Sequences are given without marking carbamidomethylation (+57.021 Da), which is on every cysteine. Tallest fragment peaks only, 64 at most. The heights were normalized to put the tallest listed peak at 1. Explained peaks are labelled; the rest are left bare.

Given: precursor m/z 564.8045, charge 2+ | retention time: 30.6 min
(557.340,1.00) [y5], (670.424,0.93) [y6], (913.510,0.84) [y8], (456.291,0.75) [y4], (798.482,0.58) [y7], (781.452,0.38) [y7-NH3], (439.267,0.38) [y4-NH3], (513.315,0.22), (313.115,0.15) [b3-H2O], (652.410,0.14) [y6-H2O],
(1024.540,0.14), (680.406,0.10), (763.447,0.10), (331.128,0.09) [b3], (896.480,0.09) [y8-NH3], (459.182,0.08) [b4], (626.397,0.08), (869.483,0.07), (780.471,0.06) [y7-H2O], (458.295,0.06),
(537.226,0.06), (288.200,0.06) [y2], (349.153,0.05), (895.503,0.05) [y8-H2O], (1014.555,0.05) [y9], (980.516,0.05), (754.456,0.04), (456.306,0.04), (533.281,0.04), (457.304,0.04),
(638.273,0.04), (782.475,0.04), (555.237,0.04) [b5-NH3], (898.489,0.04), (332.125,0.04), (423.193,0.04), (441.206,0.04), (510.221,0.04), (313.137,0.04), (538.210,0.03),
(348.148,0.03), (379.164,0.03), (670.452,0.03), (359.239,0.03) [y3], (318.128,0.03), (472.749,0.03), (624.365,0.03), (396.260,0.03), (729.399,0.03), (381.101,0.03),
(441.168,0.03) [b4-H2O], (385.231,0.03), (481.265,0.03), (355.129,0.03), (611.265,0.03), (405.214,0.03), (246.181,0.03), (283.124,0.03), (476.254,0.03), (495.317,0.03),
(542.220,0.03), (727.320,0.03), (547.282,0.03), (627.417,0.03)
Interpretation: NTDQLTPAIR - very high
Modifications: none; Molecular formula: C47H81N15O17; Calculated monoisotopic mass: 1127.5935 Da; Intensity explained: 74%; Measured neutral mass: 1127.594 Da; Residues the ladder does not order: I9-R10

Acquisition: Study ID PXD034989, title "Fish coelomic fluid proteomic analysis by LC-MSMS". Proteins were digested with trypsin. Measured on timsTOF Pro.